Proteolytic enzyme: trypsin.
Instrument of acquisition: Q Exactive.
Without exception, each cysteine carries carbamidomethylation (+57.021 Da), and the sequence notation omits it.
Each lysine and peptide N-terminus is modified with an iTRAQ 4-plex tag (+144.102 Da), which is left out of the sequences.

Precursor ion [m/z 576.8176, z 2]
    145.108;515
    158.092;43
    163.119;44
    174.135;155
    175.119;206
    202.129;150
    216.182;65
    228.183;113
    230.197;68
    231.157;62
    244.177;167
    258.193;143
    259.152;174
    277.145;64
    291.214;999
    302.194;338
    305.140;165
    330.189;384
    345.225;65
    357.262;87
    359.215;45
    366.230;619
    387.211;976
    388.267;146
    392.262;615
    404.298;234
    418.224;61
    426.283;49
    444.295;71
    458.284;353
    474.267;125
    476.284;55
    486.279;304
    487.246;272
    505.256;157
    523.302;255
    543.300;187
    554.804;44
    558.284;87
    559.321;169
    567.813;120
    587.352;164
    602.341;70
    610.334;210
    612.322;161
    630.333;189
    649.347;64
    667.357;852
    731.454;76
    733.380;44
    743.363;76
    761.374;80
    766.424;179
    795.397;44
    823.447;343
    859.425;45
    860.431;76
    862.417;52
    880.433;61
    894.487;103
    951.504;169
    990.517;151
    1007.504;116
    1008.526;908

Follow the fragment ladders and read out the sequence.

With a charge of 2+, the precursor at m/z 576.8176 amounts to 1151.621 Da as a neutral molecule.

y series, C-terminal residue first, counted from water plus a proton (19.018):
y1 291.214: +272.196 = K(+144.10)
y2 392.262: +101.048 = T
y3 523.302: +131.040 = M
y4 610.334: +87.032 = S
y5 667.357: +57.023 = G
y6 766.424: +99.067 = V
y7 823.447: +57.023 = G
y8 894.487: +71.040 = A
y9 951.504: +57.017 = G
The last y ion falls 201.12 short of MH+, which corresponds to G with the terminal +144.10

b ladder, starting at 1.007 for a proton, read from the N-terminus:
b1 202.129: +201.122 = G with the terminal +144.10
b2 259.152: +57.023 = G
b3 330.189: +71.037 = A
b4 387.211: +57.022 = G
b5 486.279: +99.068 = V
b6 543.300: +57.021 = G
b7 630.333: +87.033 = S
b8 761.374: +131.041 = M
b9 862.417: +101.043 = T
Gap between the last b ion and the whole peptide (MH+, less water): 272.20 = K(+144.10)

The sequence assigned to this spectrum is GGAGVGSMTK, and its computed mass is 1151.621 Da.

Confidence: near certain, 99%
Matched peaks:
145.108	tag ion
174.135	a1
202.129	b1
231.157	a2
259.152	b2
291.214	y1
302.194	a3
330.189	b3
359.215	a4
387.211	b4
392.262	y2
458.284	a5
486.279	b5
523.302	y3
543.300	b6
567.813	prec-H2O²⁺
602.341	a7
610.334	y4
612.322	b7-H2O
630.333	b7
649.347	y5-H2O
667.357	y5
733.380	a8
743.363	b8-H2O
761.374	b8
766.424	y6
823.447	y7
862.417	b9
894.487	y8
951.504	y9